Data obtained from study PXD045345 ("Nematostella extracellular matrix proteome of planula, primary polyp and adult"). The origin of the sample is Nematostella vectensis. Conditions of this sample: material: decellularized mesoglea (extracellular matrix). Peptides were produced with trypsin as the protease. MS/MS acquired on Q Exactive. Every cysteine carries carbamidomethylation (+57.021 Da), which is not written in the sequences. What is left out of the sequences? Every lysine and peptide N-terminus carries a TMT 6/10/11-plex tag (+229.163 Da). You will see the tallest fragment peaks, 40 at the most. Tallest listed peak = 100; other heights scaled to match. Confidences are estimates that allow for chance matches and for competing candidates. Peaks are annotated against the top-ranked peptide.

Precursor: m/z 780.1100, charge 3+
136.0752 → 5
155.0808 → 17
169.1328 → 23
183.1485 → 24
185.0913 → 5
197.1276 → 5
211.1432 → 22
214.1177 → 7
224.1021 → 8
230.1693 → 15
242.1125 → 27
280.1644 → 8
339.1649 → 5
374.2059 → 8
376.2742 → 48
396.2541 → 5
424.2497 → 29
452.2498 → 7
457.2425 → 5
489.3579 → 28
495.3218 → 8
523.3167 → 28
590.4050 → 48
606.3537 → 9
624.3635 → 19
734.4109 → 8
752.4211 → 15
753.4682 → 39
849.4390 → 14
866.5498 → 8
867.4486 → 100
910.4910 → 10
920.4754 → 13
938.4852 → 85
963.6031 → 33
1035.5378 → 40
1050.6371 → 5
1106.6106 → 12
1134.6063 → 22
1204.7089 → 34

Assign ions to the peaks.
[(136.0752, "imm Y"), (155.0808, "int(PG)"), (169.1328, "int(PV-CO)"), (183.1485, "int(PL-CO)"), (185.0913, "int(SP)"), (197.1276, "int(PV)"), (211.1432, "int(PL)"), (224.1021, "int(PGS-H2O)"), (230.1693, "intact tag"), (242.1125, "int(PGS)"), (339.1649, "int(PGSP)"), (374.2059, "int(PLY)"), (376.2742, "y1"), (396.2541, "a2"), (424.2497, "b2"), (452.2498, "int(PGSPL)"), (489.3579, "y2"), (495.3218, "a3"), (523.3167, "b3"), (590.4050, "y3"), (606.3537, "b4-H2O"), (624.3635, "b4"), (734.4109, "b5-H2O"), (752.4211, "b5"), (753.4682, "y4"), (849.4390, "b6-H2O"), (866.5498, "y5"), (867.4486, "b6"), (910.4910, "a7"), (920.4754, "b7-H2O"), (938.4852, "b7"), (963.6031, "y6"), (1035.5378, "b8"), (1050.6371, "y7"), (1106.6106, "a9"), (1134.6063, "b9"), (1204.7089, "y9")]

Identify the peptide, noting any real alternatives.
GHVTQDAPVPGSPLYTIK
Confidence: very high

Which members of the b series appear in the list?
b2, b3, b4, b5, b6, b7, b8 and b9.

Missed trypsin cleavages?
No site was missed.

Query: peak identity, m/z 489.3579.
That peak, m/z 489.3579, is y2: the last 2 residues (IK), charge 1+.

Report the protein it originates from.
116 kDa U5 small nuclear ribonucleoprotein component (NEMVEDRAFT_v1g189775, A7SGZ8), residues 858 to 875.